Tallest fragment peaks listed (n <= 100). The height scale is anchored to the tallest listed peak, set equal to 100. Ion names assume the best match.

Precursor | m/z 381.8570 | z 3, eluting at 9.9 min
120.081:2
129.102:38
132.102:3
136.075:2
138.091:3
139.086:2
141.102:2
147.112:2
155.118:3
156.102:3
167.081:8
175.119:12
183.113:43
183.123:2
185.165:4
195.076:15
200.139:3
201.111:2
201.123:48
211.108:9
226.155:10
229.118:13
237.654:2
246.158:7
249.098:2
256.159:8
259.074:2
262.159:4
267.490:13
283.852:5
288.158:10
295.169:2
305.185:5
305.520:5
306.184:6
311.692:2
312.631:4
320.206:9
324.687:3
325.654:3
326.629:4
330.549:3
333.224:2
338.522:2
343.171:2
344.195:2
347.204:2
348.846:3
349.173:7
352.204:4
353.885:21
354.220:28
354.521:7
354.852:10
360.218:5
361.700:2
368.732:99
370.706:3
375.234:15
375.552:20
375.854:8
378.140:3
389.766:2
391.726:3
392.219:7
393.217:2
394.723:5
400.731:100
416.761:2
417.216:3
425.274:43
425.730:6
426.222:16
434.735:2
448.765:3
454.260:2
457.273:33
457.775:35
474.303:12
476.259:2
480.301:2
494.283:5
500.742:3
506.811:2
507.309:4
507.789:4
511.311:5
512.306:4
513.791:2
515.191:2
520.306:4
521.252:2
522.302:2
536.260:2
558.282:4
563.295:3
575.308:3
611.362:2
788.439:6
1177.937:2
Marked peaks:
  175.119 y1+ +R
  375.234 y3+ +SL
  474.303 y4+ +V
  237.654 y4++
  611.362 y5+ +H
  306.184 y5++
  370.706 y6++ +E
  434.735 y7++ +Q
  457.273 y4-NH3+
  361.700 y6-H2O++
  425.730 y7-H2O++
  426.222 y7-NH3++
  259.074 b2-NH3+
  515.191 b4-H2O+
  326.629 b5-H2O++
  375.854 precursor-H2O+++
Likeliest peptide: QM(ox)QEHVSLR 0.90
Mods: oxidation on M2; Chemical formula: C46H78N16O16S; Calculated monoisotopic mass: 1142.5502 Da; Matched intensity: 14%; Protein: Collagen alpha-1(VI) chain (COL6A1, P12109); Position in protein: 669-677; Protein's organism: Homo sapiens

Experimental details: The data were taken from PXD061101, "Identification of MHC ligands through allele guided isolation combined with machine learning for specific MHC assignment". Sample origin: Homo sapiens. Experimental condition: strain: LP-1; material: cell line MHC class I immunopeptides; extract: sequential acetonitrile elution (mix). A protease was not used on the sample before the peptides were measured. Spectra were acquired by HCD fragmentation; the instrument was Q Exactive.